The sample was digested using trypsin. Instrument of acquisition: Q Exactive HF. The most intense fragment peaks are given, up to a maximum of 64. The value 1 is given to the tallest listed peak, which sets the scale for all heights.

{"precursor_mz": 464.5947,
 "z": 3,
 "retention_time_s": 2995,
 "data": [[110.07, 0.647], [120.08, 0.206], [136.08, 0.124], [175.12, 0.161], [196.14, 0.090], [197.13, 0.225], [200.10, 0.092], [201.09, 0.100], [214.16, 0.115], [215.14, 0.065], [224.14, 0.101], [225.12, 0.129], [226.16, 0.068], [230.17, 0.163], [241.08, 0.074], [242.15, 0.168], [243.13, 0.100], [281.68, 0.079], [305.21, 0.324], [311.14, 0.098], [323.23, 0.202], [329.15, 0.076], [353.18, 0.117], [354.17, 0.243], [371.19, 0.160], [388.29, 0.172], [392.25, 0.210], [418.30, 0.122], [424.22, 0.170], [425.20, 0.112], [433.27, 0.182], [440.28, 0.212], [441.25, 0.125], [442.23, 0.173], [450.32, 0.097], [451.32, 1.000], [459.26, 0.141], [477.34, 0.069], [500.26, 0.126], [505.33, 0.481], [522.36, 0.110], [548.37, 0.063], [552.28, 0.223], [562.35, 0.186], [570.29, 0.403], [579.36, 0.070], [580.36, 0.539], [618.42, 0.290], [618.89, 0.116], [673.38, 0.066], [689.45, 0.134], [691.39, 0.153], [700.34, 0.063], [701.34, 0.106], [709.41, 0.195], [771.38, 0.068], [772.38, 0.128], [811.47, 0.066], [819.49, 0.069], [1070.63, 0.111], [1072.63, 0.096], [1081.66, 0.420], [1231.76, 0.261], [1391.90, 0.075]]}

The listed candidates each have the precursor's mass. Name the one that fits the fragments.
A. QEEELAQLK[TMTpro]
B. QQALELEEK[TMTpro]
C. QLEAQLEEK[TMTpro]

C, peptide QLEAQLEEK[TMTpro]. Count the b and y ions that match: 2 for A, 6 for B and 8 for C.

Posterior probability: 99%
Fragment assignments: [(214.16, "a2"), (224.14, "b2-18"), (225.12, "b2-17"), (226.16, "y1(2+)"), (242.15, "b2"), (281.68, "y2-18(2+)"), (305.21, "cleaved tag"), (311.14, "internal EAQ-18"), (329.15, "internal EAQ"), (353.18, "b3-18"), (354.17, "b3-17"), (371.19, "b3"), (424.22, "b4-18"), (425.20, "b4-17"), (442.23, "b4"), (451.32, "y1"), (552.28, "b5-18"), (562.35, "y2-18"), (570.29, "b5"), (580.36, "y2"), (691.39, "y3-18"), (709.41, "y3")]